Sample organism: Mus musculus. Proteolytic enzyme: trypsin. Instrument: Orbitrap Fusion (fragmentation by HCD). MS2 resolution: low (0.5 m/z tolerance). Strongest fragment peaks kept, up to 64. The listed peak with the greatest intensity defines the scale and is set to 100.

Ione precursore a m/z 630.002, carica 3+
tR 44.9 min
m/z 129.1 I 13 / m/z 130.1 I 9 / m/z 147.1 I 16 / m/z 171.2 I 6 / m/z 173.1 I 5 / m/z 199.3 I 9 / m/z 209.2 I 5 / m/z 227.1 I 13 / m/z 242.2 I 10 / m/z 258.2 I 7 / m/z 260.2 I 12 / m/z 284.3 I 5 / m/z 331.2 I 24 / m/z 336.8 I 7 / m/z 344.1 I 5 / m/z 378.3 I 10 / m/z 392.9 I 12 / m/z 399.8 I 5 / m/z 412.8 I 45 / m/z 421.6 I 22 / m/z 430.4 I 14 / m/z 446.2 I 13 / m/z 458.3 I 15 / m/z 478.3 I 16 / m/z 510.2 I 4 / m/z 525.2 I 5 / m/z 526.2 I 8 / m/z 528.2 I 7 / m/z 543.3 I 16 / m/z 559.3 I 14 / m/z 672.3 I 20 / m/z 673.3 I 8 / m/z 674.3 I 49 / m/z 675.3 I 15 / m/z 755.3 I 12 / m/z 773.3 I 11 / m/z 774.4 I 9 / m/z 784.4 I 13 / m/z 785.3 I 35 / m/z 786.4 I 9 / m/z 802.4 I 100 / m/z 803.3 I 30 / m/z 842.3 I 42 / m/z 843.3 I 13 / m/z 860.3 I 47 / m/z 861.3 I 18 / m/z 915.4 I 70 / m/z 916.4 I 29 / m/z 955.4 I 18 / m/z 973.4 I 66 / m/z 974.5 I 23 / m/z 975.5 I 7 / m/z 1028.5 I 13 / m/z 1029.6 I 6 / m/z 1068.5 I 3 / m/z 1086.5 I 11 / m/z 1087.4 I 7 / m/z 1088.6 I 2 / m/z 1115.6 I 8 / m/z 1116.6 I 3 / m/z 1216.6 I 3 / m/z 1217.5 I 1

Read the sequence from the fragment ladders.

Given a precursor m/z of 630.002 and a charge of 3+, the neutral mass equals 1886.984 Da.

Start at 19.018 (water plus a proton) and follow the y series from the C-terminus:
y1 147.1: +128.1 = K/Q
y2 260.2: +113.1 = L/I
y3 331.2: +71.0 = A
y4 430.4: +99.2 = V
y5 559.3: +128.9 = E
y6 674.3: +115.0 = D
y7 802.4: +128.1 = K/Q
y8 915.4: +113.0 = L/I
y9 1028.5: +113.1 = L/I
y10 1115.6: +87.1 = S
y11 1216.6: +101.0 = T
Last y ion to MH+: 671.4 = unidentified residues

With a proton (1.007) as the starting point, the b ladder from the N-terminus reads:
b2 258.2: +257.2 = possibly A + W, or E + K/Q, or R + T
b4 446.2: +188.0 = possibly G + M, or S + T
b5 543.3: +97.1 = P
b6 672.3: +129.0 = E
b7 773.3: +101.0 = T
b8 860.3: +87.0 = S
b9 973.4: +113.1 = L/I
b10 1086.5: +113.1 = L/I

Sequence with mass gaps: [257.2 Da][188.0 Da]PETSLL(K/Q)DEVAL(K/Q). Any L could be I.

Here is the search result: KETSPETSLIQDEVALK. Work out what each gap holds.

KE weighs 257.138, for the gap of 257.2.
TS weighs 188.080, for the gap of 188.0.
Total: 1886.984 Da calculated, 1886.984 Da from the precursor.

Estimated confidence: confident, 99%
Matched peaks: 802.4 [y7], 915.4 [y8], 973.4 [b9], 674.3 [y6], 860.3 [b8], 842.3 [b8-H2O], 785.3 [y7-NH3], 803.3 [y7 isotope], 916.4 [y8 isotope], 331.2 [y3], 974.5 [b9 isotope], 421.6 [b8-H2O^2], 672.3 [b6], 861.3 [b8 isotope], 955.4 [b9-H2O], 147.1 [y1], 543.3 [b5], 478.3 [b9-H2O^2], 675.3 [y6 isotope], 458.3 [y8^2], 430.4 [y4], 559.3 [y5], 129.1 [y1-H2O], 446.2 [b4], 843.3 [b8-H2O isotope], 784.4 [y7-H2O], 1028.5 [y9], 755.3 [b7-H2O], 260.2 [y2], 773.3 [b7], 1086.5 [b10], 242.2 [y2-H2O], 786.4 [y7-NH3 isotope], 526.2 [b5-NH3], 1115.6 [y10], 258.2 [b2], 336.8 [b6^2], 1087.4 [b10 isotope], 1029.6 [y9 isotope], 525.2 [b5-H2O], 1116.6 [y10 isotope], 1068.5 [b10-H2O], 1216.6 [y11], 1217.5 [y11 isotope]